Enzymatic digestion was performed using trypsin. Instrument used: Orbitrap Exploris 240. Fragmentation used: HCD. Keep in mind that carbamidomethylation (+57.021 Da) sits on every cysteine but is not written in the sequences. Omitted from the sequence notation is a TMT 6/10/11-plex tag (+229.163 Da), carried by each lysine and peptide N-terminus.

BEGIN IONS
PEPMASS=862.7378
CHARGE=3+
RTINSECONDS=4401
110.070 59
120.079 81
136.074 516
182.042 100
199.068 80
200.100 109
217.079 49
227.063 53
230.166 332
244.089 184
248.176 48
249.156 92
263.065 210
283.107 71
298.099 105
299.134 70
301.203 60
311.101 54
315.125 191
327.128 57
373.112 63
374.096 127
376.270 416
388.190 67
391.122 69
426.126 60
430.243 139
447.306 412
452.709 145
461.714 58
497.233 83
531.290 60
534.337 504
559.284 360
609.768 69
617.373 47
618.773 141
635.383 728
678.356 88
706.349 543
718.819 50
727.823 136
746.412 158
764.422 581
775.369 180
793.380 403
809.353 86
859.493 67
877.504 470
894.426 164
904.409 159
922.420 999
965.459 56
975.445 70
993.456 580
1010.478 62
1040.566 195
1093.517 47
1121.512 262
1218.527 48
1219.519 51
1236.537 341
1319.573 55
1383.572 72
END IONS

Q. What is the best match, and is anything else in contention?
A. {"AEEFSEAQDM[Oxidation]YYLETSAK": "firm"}

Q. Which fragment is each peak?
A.
y1 376.270
y2 447.306
y3 534.337
y4 635.383
y5 764.422
y6 877.504
y7 1040.566
b1 301.203
b2 430.243
b3 559.284
b4 706.349
b5 793.380
b6 922.420
b7 993.456
b8 1121.512
b9 1236.537
b10 1383.572
y4-H2O 617.373
y5-H2O 746.412
y6-H2O 859.493
b5-H2O 775.369
b6-H2O 904.409
b7-H2O 975.445
b9-H2O 1218.527
b9-NH3 1219.519
b10-CH4SO 1319.573
a3 531.290
a4 678.356
a6 894.426
a7 965.459
a8 1093.517
SE-H2O internal 199.068
AQ internal 200.100
SE internal 217.079
QD internal 244.089
DM[Oxidation] internal 263.065
M[Oxidation]Y-CO internal 283.107
YY-CO internal 299.134
M[Oxidation]Y internal 311.101
AQD internal 315.125
YY internal 327.128
QDM[Oxidation] internal 391.122
DM[Oxidation]Y internal 426.126
Imm-F 120.079
Imm-Y 136.074
intact tag 230.166

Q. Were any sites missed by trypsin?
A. None present.

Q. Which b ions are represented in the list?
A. b1, b2, b3, b4, b5, b6, b7, b8, b9 and b10.

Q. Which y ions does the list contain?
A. y1, y2, y3, y4, y5, y6 and y7.